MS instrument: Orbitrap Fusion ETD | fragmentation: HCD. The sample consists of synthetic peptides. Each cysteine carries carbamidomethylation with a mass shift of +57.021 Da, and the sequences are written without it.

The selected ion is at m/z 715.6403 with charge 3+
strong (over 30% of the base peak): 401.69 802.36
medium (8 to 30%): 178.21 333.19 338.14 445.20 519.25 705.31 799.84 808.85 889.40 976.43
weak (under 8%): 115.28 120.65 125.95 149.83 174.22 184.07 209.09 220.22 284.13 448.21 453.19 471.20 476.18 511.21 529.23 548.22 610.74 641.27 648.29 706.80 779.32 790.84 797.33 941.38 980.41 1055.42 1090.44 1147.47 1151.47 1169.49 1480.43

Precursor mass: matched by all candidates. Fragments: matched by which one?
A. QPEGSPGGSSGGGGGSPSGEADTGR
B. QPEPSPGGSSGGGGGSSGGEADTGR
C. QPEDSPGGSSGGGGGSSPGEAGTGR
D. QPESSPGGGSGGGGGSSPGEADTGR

It's D: QPESSPGGGSGGGGGSSPGEADTGR. b and y ions matched to peaks: 14 for A, 5 for B, 1 for C and 18 for D.

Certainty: 99%
Annotated peaks:
b2-NH3	209.09
internal PGE	284.13
y3	333.19
b3-NH3	338.14
y8^2	401.69
y9^2	445.20
y4	448.21
b5-H2O	511.21
y5	519.25
b5	529.23
y6	648.29
y7	705.31
b9-H2O	779.32
b9	797.33
y20-H2O^2	799.84
y8	802.36
y20^2	808.85
y9	889.40
b11	941.38
y10	976.43
b12-H2O	980.41
b13	1055.42
y12	1090.44
y13	1147.47
b15-H2O	1151.47
b15	1169.49